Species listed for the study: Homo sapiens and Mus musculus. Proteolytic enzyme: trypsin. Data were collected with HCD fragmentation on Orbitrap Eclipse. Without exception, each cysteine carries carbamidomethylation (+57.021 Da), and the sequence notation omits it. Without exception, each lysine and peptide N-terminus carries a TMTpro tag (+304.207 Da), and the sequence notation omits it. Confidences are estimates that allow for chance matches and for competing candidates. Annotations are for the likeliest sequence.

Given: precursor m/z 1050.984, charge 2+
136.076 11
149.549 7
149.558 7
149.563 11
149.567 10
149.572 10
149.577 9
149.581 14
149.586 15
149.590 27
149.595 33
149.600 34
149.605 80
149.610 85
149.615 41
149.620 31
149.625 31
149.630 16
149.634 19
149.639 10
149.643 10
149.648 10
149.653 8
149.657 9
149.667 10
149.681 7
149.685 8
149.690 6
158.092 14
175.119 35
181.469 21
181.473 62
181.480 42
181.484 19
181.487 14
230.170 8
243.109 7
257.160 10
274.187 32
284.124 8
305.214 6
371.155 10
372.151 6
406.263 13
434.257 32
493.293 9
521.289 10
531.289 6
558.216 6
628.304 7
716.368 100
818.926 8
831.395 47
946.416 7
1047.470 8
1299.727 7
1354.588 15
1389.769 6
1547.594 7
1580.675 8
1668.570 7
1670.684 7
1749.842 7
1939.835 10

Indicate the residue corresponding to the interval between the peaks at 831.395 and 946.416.
Taking the difference yields 115.021, in agreement with aspartate (D), residue mass 115.027.

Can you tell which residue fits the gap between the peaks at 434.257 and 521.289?
Observed difference: 87.032. Matching residue: serine (S). Residue mass: 87.032.

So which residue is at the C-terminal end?
Arginine, i.e. R.

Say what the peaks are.
175.12 y1, 274.19 y2, 531.29 y4, 716.37 y6, 831.40 y7, 946.42 y8, 1047.47 y9, 1354.59 y12, 1580.68 y14, 434.26 b1, 521.29 b2, 158.09 y1-NH3, 257.16 y2-NH3, 628.30 y5-NH3, 406.26 a1, 493.29 a2, 284.12 internal-PEG, 371.16 internal-SPEG, 372.15 internal-NQE, 136.08 Y immonium, 305.21 cleaved tag

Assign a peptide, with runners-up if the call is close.
1. ESPEGSYTDDANQEVR (99%)